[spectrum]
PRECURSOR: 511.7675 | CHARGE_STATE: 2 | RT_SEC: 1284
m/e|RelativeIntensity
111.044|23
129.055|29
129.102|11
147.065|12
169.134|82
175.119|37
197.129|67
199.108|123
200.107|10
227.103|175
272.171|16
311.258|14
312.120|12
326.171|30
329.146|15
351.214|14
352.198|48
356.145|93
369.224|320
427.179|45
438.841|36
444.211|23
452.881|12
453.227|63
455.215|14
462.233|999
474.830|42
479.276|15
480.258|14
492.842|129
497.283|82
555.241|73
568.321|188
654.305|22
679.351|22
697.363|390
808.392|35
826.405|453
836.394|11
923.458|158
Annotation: 169.134 [a2], 175.119 [y1], 197.129 [b2], 199.108 [internal PE-28], 227.103 [internal PE], 272.171 [y2], 326.171 [b3], 329.146 [internal EAQ], 351.214 [y3-18], 352.198 [y3-17], 356.145 [internal PEE], 369.224 [y3], 453.227 [y8-18(2+)], 455.215 [b4], 462.233 [y8(2+)], 479.276 [y4-18], 480.258 [y4-17], 497.283 [y4], 555.241 [internal PEEAQ], 568.321 [y5], 654.305 [b6], 679.351 [y6-18], 697.363 [y6], 808.392 [y7-18], 826.405 [y7], 923.458 [y8]
Assignment: VPEEAQPPR, 0.99
Monoisotopic mass: 1021.5193 Da
Explained intensity: 90%
From protein: B-cell CLL/lymphoma 7 protein family member C (BCL7C, Q8WUZ0)
Protein positions: 134-142
Protein's organism: Homo sapiens
Observed mass: 1021.520 Da
Residues whose order the peaks leave open: none

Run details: Species: Homo sapiens. The peptide ions were fragmented by HCD.